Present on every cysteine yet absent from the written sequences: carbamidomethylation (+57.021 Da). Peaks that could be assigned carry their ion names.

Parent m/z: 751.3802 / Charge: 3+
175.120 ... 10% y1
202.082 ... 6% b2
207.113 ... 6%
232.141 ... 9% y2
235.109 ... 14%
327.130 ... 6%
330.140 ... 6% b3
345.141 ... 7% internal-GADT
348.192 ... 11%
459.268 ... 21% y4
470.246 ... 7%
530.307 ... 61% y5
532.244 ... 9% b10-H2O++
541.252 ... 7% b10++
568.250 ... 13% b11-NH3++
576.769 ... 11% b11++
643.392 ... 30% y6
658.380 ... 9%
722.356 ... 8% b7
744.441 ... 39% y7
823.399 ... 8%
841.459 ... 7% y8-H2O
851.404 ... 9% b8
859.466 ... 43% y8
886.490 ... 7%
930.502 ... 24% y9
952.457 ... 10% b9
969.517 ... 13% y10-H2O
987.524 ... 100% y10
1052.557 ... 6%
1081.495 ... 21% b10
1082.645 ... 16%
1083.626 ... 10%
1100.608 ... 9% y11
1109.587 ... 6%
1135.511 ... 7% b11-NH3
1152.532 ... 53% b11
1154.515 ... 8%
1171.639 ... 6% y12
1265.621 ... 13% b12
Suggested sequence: NSQALAHETEAIGADTLANLGR (near certain, 99%)
PTMs: none | Molecular formula: C93H154N30O35 | Monoisotopic mass: 2251.1193 Da | Intensity explained: 83% | Bonds covered: 16 of 21

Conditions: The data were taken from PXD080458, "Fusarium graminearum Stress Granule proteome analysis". Species: Fusarium graminearum. The peptides come from proteins digested with trypsin. Analysis was carried out on Q Exactive.